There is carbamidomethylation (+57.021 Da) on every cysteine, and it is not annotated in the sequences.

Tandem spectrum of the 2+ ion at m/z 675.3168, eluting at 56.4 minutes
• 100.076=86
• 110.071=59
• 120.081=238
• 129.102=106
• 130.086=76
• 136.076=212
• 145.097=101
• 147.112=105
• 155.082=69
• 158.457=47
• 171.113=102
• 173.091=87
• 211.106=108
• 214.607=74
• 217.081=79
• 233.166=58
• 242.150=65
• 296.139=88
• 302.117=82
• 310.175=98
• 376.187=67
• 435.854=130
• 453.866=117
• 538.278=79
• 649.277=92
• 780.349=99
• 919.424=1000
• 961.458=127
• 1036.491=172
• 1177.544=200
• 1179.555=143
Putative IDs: {"ATSEEFFEVYK": 0.99}
PTMs: none
Molecular formula: C63H88N12O21
Intensity explained: 38%
Bond coverage: 5 of 10
Precursor neutral mass: 1348.619 Da
Residues the ladder does not order: A1-T2, S3-E4, E5-F7, E8-V9
Identified fragments:
| m/z | ion |
|---|---|
| 120.081 | Imm-F |
| 129.102 | y1-H2O |
| 130.086 | y1-NH3 |
| 136.076 | Imm-Y |
| 145.097 | a2 |
| 147.112 | y1 |
| 155.082 | b2-H2O |
| 173.091 | b2 |
| 310.175 | y2 |
| 376.187 | int FEV |
| 538.278 | y4 |
| 961.458 | y7 |
| 1177.544 | y9 |

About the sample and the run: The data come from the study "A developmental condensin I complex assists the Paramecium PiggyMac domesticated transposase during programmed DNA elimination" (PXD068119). The sample was sourced from Paramecium tetraurelia. The study asks how the Paramecium PiggyMac (Pgm) domesticated transposase and its PgmL partners are targeted during programmed DNA elimination. Proximity labelling proteomes of Pgm and PgmL4a revealed condensin I subunits, and immunoprecipitations of a developmental condensin tested its physical links to the cleavage machinery. Enzymatic digestion was performed using trypsin. Instrument of acquisition: timsTOF Pro 2.